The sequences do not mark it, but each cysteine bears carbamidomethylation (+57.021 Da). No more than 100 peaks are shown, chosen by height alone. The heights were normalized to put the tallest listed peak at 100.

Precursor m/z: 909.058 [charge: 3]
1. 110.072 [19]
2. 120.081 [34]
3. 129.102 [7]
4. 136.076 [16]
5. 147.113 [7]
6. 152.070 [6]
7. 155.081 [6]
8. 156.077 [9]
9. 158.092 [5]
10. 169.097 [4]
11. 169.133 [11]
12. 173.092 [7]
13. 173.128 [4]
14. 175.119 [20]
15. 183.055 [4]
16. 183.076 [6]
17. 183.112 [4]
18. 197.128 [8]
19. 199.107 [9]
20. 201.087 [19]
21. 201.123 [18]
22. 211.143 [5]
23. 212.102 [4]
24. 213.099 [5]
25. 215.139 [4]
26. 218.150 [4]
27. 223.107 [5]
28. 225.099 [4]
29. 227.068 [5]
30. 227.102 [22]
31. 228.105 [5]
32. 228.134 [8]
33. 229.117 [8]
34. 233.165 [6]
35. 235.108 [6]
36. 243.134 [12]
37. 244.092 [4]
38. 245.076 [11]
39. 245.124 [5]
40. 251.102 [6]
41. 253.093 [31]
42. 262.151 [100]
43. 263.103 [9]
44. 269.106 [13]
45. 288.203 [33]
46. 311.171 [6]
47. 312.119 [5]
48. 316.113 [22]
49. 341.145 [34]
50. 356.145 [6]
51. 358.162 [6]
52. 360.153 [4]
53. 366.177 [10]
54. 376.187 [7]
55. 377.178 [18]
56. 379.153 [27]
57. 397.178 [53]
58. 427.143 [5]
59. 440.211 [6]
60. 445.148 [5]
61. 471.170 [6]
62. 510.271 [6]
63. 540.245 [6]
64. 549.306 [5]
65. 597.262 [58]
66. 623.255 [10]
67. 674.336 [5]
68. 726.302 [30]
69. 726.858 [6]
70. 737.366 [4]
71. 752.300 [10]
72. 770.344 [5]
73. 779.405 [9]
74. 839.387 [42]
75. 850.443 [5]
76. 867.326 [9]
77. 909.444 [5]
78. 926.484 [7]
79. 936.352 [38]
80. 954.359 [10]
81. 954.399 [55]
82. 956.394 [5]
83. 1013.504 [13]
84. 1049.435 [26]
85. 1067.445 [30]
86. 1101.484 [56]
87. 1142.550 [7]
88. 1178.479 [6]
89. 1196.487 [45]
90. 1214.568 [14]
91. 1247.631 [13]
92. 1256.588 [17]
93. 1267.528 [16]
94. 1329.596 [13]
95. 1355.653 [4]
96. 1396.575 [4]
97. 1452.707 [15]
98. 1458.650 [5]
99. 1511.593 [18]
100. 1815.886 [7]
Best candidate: HMQPEEDSLEAEDLFDLEGYDSR - 99%
Modified residues: none
Explained intensity: 64%
Bond coverage: 18 of 22
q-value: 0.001
Protein's organism: Spodoptera frugiperda
Measured neutral mass: 2724.152 Da
What each peak is: y1 175.119; y2 262.151; y3 377.178; y4 540.245; y5 597.262; y6 726.302; y7 839.387; y9 1101.484; y10 1214.568; y11 1329.596; y12 1458.650; b2 269.106; b5 623.255; b6 752.300; b7 867.326; b8 954.359; b9 1067.445; b10 1196.487; b11 1267.528; b12 1396.575; b13 1511.593; y1-NH3 158.092; y2-NH3 245.124; y3-NH3 360.153; b3-H2O 379.153; b8-H2O 936.352; b9-H2O 1049.435; b10-H2O 1178.479; EA-CO internal 173.092; SL-CO internal 173.128; EA-H2O internal 183.076; SL-H2O internal 183.112; PE-CO internal 199.107; EA internal 201.087; SL internal 201.123; LE-CO internal 215.139; ED-H2O internal 227.068; PE internal 227.102; DL internal 229.117; FD-CO internal 235.108; LE internal 243.134; ED internal 245.076; FD internal 263.103; AED internal 316.113; PEE internal 356.145; EDL internal 358.162; DLF internal 376.187; PEED internal 471.170; H immonium 110.072; F immonium 120.081; Y immonium 136.076; PE internal 13C 228.105

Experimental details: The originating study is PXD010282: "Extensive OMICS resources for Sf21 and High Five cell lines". Species in the dataset: Spodoptera frugiperda and Trichoplusia ni. The sample: strain: Sf21; material: cells; extract: tryptic peptides, high pH reversed-phase prefractionated; method: MaxQuant Andromeda peak list, HCD FTMS. Peptides were produced with trypsin as the protease. Fragments with a clear isotope pattern were recalculated as singly charged ions.